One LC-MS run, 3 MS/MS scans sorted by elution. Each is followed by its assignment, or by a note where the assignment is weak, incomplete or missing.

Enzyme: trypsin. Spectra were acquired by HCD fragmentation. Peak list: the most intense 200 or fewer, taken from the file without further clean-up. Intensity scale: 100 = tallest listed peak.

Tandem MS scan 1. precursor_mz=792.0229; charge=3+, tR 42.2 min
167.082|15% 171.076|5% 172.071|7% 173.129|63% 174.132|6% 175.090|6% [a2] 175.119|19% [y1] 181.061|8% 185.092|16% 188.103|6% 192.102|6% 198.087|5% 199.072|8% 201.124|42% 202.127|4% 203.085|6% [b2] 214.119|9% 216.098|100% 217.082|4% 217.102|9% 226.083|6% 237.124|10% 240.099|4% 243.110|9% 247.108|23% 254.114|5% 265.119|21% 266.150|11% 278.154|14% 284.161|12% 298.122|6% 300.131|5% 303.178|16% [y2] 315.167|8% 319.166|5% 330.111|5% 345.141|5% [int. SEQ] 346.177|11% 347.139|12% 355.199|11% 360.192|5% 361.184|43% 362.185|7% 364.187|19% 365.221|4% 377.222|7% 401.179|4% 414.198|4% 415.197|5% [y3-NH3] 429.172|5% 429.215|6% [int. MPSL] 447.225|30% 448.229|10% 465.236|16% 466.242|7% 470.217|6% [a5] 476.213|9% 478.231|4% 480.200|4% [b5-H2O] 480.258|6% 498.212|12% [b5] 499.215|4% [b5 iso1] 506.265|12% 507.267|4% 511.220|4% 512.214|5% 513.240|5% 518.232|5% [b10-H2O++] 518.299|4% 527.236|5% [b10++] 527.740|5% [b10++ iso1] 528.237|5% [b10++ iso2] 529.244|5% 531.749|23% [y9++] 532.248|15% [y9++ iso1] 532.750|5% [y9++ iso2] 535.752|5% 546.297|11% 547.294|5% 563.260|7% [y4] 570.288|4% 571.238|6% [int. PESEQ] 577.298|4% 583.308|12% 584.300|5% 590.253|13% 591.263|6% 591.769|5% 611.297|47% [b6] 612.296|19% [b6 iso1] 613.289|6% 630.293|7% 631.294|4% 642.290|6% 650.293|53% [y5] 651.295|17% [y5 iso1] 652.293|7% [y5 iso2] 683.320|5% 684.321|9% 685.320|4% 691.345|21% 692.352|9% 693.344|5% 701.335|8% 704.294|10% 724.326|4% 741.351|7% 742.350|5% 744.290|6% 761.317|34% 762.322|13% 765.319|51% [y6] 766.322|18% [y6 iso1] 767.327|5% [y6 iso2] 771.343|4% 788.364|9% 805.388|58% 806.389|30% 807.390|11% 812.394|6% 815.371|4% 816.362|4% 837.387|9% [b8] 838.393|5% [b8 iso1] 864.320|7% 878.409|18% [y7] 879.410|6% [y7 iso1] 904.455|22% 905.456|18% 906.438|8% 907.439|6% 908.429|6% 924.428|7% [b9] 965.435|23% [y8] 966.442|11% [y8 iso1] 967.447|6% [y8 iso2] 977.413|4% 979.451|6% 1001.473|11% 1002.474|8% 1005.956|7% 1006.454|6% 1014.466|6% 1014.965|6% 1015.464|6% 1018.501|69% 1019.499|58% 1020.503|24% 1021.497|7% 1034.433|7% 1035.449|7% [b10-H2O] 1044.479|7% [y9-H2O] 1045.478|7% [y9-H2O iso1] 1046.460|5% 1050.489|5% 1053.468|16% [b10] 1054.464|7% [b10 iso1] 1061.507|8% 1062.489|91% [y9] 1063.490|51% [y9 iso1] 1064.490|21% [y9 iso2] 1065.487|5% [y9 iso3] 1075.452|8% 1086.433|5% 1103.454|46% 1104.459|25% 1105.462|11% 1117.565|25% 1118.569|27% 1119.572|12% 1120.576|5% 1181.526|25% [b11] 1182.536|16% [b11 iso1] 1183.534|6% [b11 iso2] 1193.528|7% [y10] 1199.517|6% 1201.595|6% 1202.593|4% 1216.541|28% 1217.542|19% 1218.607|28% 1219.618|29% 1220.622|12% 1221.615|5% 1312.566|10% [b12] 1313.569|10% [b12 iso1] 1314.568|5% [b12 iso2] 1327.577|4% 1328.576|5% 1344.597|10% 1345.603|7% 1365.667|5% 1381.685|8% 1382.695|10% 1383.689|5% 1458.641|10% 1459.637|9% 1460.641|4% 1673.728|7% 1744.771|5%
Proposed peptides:
* MAASHLPESEQMPSLN[+0.9840]SMEQR - 0.99
Molecular formula: C96H156N28O36S3
Error: +2.9 ppm
Bond coverage: 15 of 20

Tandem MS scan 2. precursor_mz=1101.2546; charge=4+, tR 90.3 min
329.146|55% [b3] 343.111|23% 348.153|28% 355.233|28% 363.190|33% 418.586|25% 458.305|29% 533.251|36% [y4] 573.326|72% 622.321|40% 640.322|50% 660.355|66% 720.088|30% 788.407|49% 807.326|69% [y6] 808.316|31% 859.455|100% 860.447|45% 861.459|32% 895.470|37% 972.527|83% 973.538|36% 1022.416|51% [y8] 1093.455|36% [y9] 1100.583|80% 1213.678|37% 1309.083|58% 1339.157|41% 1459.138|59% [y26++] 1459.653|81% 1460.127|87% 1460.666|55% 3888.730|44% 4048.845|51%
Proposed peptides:
* NVDYPYSPLTWFPGFTFVPVHVDGPDQC[+57.0215]AASQNC[+57.0215]PC[+57.0215]TR with an M+2 precursor - 0.60

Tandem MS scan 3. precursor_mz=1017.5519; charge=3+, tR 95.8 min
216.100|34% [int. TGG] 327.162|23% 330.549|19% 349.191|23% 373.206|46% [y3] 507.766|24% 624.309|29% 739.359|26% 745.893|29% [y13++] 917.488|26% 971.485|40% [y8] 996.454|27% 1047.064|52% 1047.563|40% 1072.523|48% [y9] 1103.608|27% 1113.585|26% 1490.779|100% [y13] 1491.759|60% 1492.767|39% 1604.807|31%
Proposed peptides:
* AITGGMSNLLFLVELPAHLTPIQMEPEK with an M+1 precursor - 0.55